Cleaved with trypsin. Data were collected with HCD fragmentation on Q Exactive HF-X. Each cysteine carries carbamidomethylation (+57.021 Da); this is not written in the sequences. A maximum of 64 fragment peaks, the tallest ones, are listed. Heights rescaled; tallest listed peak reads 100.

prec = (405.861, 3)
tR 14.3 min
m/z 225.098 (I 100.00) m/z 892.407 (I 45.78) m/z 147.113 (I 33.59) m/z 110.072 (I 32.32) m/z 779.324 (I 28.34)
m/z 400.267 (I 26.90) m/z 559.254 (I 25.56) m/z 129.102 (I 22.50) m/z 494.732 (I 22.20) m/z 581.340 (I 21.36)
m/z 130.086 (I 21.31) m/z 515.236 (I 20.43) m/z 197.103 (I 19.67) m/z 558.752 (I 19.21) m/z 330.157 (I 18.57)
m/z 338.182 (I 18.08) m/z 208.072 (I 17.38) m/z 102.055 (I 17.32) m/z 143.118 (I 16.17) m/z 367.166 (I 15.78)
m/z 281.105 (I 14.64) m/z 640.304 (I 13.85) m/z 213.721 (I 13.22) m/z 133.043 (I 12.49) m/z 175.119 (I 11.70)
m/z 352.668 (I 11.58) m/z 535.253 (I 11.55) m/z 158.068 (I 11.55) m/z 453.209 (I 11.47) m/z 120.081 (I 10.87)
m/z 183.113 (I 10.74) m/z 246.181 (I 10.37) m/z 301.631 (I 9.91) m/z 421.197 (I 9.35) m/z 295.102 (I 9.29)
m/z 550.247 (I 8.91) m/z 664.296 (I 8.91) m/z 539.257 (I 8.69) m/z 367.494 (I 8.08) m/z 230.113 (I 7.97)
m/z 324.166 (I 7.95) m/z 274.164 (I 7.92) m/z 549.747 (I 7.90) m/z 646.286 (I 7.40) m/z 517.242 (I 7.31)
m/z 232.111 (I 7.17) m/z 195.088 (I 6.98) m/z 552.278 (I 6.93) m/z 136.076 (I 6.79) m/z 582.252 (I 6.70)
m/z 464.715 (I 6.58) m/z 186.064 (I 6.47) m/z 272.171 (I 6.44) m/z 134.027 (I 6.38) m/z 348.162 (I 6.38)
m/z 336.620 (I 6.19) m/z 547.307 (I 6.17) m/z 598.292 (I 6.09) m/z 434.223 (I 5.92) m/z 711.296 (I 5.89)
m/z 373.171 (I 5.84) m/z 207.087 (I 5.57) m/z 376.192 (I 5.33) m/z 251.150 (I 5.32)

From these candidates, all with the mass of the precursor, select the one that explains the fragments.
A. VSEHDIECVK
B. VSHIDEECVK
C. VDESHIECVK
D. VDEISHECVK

Answer: B (VSHIDEECVK). The number of matched b and y ions is 6 for A, 10 for B, 4 for C and 4 for D.

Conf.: 99%
Ions assigned:
102.055	E immonium
110.072	H immonium
129.102	y1-H2O+
130.086	y1-NH3+
133.043	C(cam) immonium
147.113	y1+
246.181	y2+
324.166	b3+
338.182	internal-SHI
453.209	internal-SHID
515.236	y8++
517.242	y4-H2O+
535.253	y4+
549.747	y9-H2O++
550.247	y9-H2O++ iso1
552.278	b5+
558.752	y9++
559.254	y9++ iso1
646.286	y5-H2O+
664.296	y5+
779.324	y6+
892.407	y7+